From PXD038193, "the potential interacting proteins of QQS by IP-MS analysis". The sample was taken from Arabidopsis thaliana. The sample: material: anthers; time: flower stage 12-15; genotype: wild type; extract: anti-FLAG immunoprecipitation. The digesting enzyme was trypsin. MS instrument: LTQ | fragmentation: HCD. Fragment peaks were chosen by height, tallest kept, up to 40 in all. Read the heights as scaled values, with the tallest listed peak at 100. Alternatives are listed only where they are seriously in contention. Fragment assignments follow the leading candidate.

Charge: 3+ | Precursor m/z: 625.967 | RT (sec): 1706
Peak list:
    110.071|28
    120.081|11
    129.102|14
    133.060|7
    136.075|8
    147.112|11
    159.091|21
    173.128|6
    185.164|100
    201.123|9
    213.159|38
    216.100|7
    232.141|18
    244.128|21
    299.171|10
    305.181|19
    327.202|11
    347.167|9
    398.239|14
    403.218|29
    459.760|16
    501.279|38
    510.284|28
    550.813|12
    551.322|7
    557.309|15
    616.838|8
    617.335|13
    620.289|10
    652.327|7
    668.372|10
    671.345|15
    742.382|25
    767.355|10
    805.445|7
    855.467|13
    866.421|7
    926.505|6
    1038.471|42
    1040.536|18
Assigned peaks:
  147.112 y1
  305.181 y3
  129.102 y1-H2O
  866.421 y8-H2O
  620.289 precursor-NH3³⁺
  110.071 Imm-H
  159.091 Imm-W
Sequences that fit:
  WEEAHEPLHVDIDTGK, probability 0.60
  none of these, probability 0.40
Probably mixed in: VINALANPIDGR, charge 2, m/z 626.85; its peaks: b2 213.159, y2 232.141, b3 327.202, y3 347.167, b4 398.239, y6 671.345, y7 742.382, y8 855.467, y9 926.505